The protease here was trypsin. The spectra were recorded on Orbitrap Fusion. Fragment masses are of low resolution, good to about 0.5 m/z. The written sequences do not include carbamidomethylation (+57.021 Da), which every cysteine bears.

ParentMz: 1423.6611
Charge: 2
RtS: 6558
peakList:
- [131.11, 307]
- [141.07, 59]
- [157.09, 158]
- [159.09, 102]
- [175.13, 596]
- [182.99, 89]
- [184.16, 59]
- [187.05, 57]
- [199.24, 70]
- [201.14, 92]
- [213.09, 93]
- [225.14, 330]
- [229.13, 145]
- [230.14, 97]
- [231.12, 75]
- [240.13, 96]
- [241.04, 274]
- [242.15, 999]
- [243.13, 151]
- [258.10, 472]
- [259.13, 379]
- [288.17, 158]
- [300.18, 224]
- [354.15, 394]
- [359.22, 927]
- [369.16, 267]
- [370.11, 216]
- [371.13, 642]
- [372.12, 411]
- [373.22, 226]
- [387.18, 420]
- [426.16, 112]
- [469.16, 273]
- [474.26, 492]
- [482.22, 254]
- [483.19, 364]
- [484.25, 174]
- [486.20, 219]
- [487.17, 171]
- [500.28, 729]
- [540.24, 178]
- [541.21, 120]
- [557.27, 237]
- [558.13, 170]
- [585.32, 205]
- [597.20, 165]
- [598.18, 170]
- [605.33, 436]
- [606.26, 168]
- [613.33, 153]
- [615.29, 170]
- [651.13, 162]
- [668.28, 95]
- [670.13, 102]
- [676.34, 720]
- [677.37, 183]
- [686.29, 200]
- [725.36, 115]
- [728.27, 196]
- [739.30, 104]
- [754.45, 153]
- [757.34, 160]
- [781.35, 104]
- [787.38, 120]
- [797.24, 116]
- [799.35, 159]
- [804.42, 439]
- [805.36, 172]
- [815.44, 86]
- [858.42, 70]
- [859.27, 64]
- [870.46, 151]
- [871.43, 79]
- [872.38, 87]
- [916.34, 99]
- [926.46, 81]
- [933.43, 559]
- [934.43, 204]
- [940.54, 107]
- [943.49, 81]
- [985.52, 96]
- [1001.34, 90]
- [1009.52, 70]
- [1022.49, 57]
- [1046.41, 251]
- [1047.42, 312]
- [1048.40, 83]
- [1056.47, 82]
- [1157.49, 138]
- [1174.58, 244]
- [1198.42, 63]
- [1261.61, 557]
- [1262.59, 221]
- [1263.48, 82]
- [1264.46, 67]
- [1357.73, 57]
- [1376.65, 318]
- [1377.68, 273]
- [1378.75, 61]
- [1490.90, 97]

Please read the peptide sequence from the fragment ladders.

The precursor's neutral mass is 2845.308 Da, given m/z 1423.6611 and charge 2+.

Beginning at water plus a proton (19.018), read the y ions from the C-terminus:
y1 175.13: +156.11 = R
y2 288.17: +113.04 = L/I
y3 359.22: +71.05 = A
y4 474.26: +115.04 = D
y5 605.33: +131.07 = M
y6 676.34: +71.01 = A
y7 804.42: +128.08 = K/Q
y8 933.43: +129.01 = E
y9 1046.41: +112.98 = L/I
y10 1174.58: +128.17 = K/Q
y11 1261.61: +87.03 = S
y12 1376.65: +115.04 = D
Subtracting the last y ion from MH+: 1469.66 = residues left unassigned

In the b series, reading runs from the N-terminus and begins at a proton (1.007):
b2 242.15: +241.14 = a gap that may be K/Q + L/I (this step gives no order)
b3 371.13: +128.98 = E
b4 500.28: +129.15 = E
b5 613.33: +113.05 = L/I
b6 728.27: +114.94 = D
b7 799.35: +71.08 = A
b8 870.46: +71.11 = A
b9 985.52: +115.06 = D
b10 1056.47: +70.95 = A
b12 1357.73: +301.26 = a gap that may be D + W (this step gives no order)

b 1357.73 plus y 1376.65 differs from the neutral mass plus two protons by 112.94 = L/I

Combined: [241.14]EELDAADA[301.26]LDS(K/Q)LE(K/Q)AMDALR. These steps give only the mass of each gap. Any L could be I.

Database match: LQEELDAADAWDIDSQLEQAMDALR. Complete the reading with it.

The gap of 241.14 is LQ, calculated 241.143.
The gap of 301.26 is WD, calculated 301.106.
Its calculated mass is 2845.308 Da, and the precursor gives 2845.308.

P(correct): 0.99
Assignments:
* 157.09 = y_1-H2O
* 159.09 = W immonium
* 175.13 = y_1
* 225.14 = b_2-NH3
* 242.15 = b_2
* 288.17 = y_2
* 354.15 = b_3-NH3
* 359.22 = y_3
* 371.13 = b_3
* 474.26 = y_4
* 482.22 = b_4-H2O
* 483.19 = b_4-NH3
* 500.28 = b_4
* 585.32 = a_5
* 605.33 = y_5
* 606.26 = y_5 M+1
* 613.33 = b_5
* 676.34 = y_6
* 677.37 = y_6 M+1
* 728.27 = b_6
* 781.35 = b_7-H2O
* 787.38 = y_7-NH3
* 799.35 = b_7
* 804.42 = y_7
* 805.36 = y_7 M+1
* 870.46 = b_8
* 871.43 = b_8 M+1
* 933.43 = y_8
* 934.43 = y_8 M+1
* 985.52 = b_9
* 1046.41 = y_9
* 1056.47 = b_10
* 1174.58 = y_10
* 1261.61 = y_11
* 1262.59 = y_11 M+1
* 1357.73 = b_12
* 1376.65 = y_12
* 1377.68 = y_12 M+1